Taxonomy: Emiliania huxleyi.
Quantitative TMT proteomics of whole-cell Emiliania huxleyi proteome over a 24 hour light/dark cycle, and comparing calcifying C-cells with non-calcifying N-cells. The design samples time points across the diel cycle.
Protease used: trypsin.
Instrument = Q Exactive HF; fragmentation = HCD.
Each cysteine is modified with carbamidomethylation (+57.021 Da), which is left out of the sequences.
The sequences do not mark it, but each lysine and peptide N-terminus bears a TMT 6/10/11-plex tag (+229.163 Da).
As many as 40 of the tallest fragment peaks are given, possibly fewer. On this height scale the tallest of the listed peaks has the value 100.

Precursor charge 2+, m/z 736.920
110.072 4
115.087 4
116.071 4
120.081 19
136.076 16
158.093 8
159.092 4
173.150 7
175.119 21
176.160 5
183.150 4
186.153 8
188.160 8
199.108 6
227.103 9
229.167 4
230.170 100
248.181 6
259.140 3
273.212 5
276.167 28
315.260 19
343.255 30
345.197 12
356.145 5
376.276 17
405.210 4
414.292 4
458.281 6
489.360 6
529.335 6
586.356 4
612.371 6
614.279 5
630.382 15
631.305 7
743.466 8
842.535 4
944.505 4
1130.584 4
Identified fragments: 158.093 y1-NH3 | 159.092 imm(W) | 175.119 y1 | 199.108 internal PE-CO | 227.103 internal PE | 230.170 intact tag | 259.140 y2-NH3 | 276.167 y2 | 315.260 a1 | 343.255 b1 | 356.145 internal PEE | 405.210 y3 | 529.335 b2 | 612.371 b3-H2O | 614.279 y5-NH3 | 630.382 b3 | 631.305 y5 | 743.466 b4 | 842.535 b5 | 944.505 y8 | 1130.584 y9
Potential peptides:
#1 LWTLVPEETR (confident, 99%)
Mods: only the fixed ones; Chemical formula: C65[13C]4H110N15[15N]O19; Share of listed intensity explained: 68%; Cleavages seen: 8 of 9; Species: Emiliania huxleyi; Precursor neutral mass: 1471.825 Da; Order not shown by the fragments: P6-E7